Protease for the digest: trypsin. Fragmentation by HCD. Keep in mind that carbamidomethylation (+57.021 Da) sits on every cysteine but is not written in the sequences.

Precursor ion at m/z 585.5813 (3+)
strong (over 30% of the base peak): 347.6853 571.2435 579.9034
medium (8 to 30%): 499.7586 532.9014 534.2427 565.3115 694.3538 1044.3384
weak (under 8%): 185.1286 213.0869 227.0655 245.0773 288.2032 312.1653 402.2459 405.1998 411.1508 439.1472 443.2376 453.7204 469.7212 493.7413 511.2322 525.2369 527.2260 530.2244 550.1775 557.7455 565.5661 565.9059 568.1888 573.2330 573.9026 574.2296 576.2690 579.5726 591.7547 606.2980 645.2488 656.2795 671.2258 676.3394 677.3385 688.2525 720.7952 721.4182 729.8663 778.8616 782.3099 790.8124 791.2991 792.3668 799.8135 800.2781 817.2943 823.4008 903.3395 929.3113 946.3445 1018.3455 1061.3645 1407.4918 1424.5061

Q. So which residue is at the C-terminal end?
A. That is arginine (R).

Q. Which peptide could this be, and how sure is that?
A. (carb)-DREEDEEDAYERR (very strong, 99%)

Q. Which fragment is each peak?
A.
227.07  internal-ED-18
245.08  internal-ED
312.17  y4^2
347.69  y5^2
405.20  y6^2
443.24  y3-17
469.72  y7^2
525.24  y8-18^2
530.22  internal-REED
532.90  y12^3
534.24  y8^2
573.23  b4
579.57  parent-18^3
579.90  parent-17^3
591.75  y9^2
606.30  y4-17
656.28  y10^2
671.23  b5-17
677.34  y5-17
688.25  b5
694.35  y5
720.80  y11^2
790.81  b12^2
792.37  y6-17
800.28  b6-17
817.29  b6
929.31  b7-17
946.34  b7
1044.34  b8-17
1061.36  b8
1407.49  b11-17
1424.51  b11